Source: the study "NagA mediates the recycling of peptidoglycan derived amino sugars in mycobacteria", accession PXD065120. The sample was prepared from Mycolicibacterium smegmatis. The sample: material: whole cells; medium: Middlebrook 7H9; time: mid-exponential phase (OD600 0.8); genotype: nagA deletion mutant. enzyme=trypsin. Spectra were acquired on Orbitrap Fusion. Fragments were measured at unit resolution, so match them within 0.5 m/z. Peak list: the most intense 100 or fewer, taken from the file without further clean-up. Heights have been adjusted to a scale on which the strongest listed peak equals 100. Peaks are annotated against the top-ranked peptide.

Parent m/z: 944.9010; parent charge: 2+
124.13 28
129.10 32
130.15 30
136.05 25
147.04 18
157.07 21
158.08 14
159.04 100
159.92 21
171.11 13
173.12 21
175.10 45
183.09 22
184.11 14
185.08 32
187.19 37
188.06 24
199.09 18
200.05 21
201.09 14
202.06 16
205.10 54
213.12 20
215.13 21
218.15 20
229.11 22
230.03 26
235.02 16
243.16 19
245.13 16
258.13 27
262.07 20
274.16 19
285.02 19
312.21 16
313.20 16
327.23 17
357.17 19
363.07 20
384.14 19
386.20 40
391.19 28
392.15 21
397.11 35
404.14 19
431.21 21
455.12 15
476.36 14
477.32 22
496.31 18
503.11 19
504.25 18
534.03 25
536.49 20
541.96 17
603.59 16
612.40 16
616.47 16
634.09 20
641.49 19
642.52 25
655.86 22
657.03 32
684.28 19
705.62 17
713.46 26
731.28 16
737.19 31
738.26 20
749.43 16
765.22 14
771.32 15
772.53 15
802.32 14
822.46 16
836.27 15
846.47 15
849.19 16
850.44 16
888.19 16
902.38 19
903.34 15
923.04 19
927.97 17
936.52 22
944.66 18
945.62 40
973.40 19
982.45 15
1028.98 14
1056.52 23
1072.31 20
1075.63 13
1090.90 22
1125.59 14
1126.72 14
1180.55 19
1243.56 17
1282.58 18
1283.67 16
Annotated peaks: y1-H2O at 129.10, y1 at 147.04, imm. W at 159.04, b2-H2O at 187.19, b2 at 205.10, y2-NH3 at 258.13, a3 at 363.07, y3-H2O at 386.20, b3 at 391.19, y3 at 404.14, y8++ at 476.36, y4 at 503.11, y6 at 749.43
Match: GM[Oxidation]WAM[Oxidation]TDLMADMVEQK, 0.60 or GM[Oxidation]WAMTDLM[Oxidation]ADMVEQK, 0.30 or GM[Oxidation]WAMTDLMADM[Oxidation]VEQK, 0.05
Protein: Malate synthase G (glcB, I7FMS9) | Neutral mass: 1887.787 Da